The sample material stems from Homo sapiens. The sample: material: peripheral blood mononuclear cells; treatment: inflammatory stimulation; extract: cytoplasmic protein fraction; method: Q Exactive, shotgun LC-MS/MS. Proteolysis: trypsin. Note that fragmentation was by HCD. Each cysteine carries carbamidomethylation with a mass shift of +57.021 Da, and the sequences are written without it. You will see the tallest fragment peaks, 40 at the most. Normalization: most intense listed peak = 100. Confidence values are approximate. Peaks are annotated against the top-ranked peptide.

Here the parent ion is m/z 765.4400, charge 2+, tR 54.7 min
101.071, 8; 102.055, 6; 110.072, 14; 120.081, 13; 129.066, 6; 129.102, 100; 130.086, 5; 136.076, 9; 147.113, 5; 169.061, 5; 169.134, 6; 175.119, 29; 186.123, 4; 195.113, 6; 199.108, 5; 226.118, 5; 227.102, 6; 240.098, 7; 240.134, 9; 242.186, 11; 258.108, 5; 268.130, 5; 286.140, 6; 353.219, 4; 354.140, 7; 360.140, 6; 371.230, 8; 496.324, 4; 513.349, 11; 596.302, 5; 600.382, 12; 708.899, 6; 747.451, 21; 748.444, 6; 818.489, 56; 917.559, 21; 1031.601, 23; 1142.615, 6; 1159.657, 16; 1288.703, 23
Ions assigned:
175.12: y1 +R
513.35: y4 +PLK
600.38: y5 +S
747.45: y6 +F
818.49: y7 +A
917.56: y8 +V
1031.60: y9 +N
1159.66: y10 +Q
1288.70: y11 +E
708.90: y12²⁺ +K
242.19: b2 +LK
371.23: b3 +E
496.32: y4-NH3
353.22: b3-H2O
596.30: b5-NH3
240.10: EQ-H2O internal
258.11: EQ internal
101.07: Imm-Q
102.06: Imm-E
120.08: Imm-F
Match: LKEQNVAFSPLKR (prob. 99%)
Mods: none | Calculated monoisotopic mass: 1528.8726 Da | Precursor error: -4.6 ppm | Cleavages seen: 10 of 12 | From protein: Dihydropyrimidine dehydrogenase [NADP(+)] (DPYD, Q12882)